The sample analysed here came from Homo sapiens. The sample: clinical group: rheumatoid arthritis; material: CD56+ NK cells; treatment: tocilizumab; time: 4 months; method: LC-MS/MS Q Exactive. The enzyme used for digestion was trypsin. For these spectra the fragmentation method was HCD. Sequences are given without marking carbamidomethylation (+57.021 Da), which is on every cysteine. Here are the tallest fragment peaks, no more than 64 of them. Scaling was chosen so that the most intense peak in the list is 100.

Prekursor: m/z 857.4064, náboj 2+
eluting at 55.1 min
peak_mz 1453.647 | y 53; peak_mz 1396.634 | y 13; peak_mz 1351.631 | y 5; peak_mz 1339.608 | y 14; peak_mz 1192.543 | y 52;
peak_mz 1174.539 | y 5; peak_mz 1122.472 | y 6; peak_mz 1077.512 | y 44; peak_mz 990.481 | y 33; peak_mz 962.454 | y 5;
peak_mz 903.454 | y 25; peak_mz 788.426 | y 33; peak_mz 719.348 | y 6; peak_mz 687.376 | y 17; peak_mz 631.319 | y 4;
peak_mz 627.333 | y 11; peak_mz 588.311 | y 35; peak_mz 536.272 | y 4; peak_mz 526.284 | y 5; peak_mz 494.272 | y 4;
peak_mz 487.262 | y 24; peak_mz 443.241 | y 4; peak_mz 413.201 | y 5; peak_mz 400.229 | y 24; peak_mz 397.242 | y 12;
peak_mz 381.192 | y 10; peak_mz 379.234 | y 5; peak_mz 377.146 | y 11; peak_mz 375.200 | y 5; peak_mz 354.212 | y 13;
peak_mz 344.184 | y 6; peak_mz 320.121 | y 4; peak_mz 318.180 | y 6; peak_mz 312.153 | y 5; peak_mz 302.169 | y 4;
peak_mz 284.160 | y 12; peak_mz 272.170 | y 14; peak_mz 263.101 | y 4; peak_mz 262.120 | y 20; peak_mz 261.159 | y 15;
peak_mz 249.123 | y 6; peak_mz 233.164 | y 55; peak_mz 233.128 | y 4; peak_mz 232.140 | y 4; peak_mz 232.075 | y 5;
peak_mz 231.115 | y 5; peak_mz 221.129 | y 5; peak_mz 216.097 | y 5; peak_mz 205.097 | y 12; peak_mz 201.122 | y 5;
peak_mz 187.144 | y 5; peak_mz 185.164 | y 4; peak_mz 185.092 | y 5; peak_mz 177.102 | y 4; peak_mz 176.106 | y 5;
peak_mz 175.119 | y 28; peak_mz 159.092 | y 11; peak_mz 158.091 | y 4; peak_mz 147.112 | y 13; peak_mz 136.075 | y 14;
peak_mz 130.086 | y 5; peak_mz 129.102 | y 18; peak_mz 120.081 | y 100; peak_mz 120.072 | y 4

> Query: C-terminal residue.
Arginine (R)

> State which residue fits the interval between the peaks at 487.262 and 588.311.
The match is threonine (T): gap 101.049, residue mass 101.048.

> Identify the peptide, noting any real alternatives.
1. LFGGFN[Deamidated]SSDTVTSPQR - very high, 99%

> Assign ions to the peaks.
y1 175.119, y3 400.229, y4 487.262, y5 588.311, y6 687.376, y7 788.426, y8 903.454, y9 990.481, y10 1077.512, y11 1192.543, y12 1339.608, y13 1396.634, y14 1453.647, b2 261.159, b3 318.180, b4 375.200, y1-NH3 158.091, y11-H2O 1174.539, a2 233.164, FG-CO internal 177.102, SP internal 185.092, TV internal 201.122, FG internal 205.097, FGG internal 262.120, FN[Deamidated] internal 263.101, TVT-H2O internal 284.160, TVT internal 302.169, GFN[Deamidated] internal 320.121, GGFN[Deamidated] internal 377.146, imm. F 120.081

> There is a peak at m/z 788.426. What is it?
m/z 788.426 is identified as y7, representing the last 7 residues (TVTSPQR), charge 1+.

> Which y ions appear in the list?
y1, y3, y4, y5, y6, y7, y8, y9, y10, y11, y12, y13 and y14.